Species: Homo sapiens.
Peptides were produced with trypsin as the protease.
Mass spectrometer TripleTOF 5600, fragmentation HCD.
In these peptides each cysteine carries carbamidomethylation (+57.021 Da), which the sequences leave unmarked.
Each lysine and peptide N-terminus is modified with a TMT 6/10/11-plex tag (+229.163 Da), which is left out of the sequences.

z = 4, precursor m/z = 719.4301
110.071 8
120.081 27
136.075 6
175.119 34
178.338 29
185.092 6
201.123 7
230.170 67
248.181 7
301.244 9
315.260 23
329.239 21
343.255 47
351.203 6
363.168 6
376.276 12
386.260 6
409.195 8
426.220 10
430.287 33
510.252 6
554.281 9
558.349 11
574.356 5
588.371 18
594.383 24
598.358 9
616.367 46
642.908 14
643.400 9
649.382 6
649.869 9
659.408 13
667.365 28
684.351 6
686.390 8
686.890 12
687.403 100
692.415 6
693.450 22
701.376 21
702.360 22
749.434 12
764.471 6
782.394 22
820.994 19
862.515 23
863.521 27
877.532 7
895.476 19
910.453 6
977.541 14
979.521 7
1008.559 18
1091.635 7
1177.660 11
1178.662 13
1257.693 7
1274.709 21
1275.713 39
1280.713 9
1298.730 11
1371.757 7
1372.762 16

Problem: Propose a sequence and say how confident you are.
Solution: IPPGVFSKLENLLLLDLQHNR
Confidence: 99%

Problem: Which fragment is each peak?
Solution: 110.071 = immonium H, 120.081 = immonium F, 175.119 = y1, 230.170 = whole tag, 315.260 = a1, 343.255 = b1, 351.203 = internal PPGV, 409.195 = y3-NH3, 426.220 = y3, 554.281 = y4, 594.383 = b4, 642.908 = b8^2, 667.365 = y5, 693.450 = b5, 782.394 = y6, 820.994 = b11^2, 877.532 = b12^2, 895.476 = y7, 1008.559 = y8, 1091.635 = y16^2
Probable second peptide in the scan: VTWAPPPSIDLTNFLVR [z=3] - 430.287 = b2, 616.367 = b3, 687.403 = b4, 749.434 = y6, 862.515 = y7, 977.541 = y8, 1177.660 = y10, 1274.709 = y11, 1371.757 = y12